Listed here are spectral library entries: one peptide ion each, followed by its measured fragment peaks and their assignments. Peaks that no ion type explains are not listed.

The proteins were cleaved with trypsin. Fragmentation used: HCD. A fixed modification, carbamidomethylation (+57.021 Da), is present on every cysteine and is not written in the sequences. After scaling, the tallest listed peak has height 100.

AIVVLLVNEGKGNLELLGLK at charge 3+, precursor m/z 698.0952
147.113	20	y1
157.133	100	a2
171.149	27	int. VV-CO
185.128	83	b2
185.164	25	int. IV-CO
199.144	32	int. VV
199.180	19	int. LL-CO
213.159	38	int. IV
214.119	8	int. VN
215.138	5	int. LE-CO
216.096	4	int. NE-CO
226.082	5	int. NE-H2O
227.175	22	int. LL
243.133	5	int. LE
244.093	11	int. NE
260.197	8	y2
284.196	46	b3
301.114	6	int. NEG
312.227	23	int. IVV
317.218	21	y3
326.243	13	int. VLL
327.201	5	int. LVN
343.161	5	int. VNE
383.264	11	b4
425.312	6	int. IVVL
430.300	13	y4
543.386	8	y5
672.432	6	y6
692.893	5	y13 2+
956.576	20	y9
1084.664	5	y10
1141.693	11	y11
1270.731	6	y12
1384.788	9	y13
1483.834	5	y14
Match probability: 0.99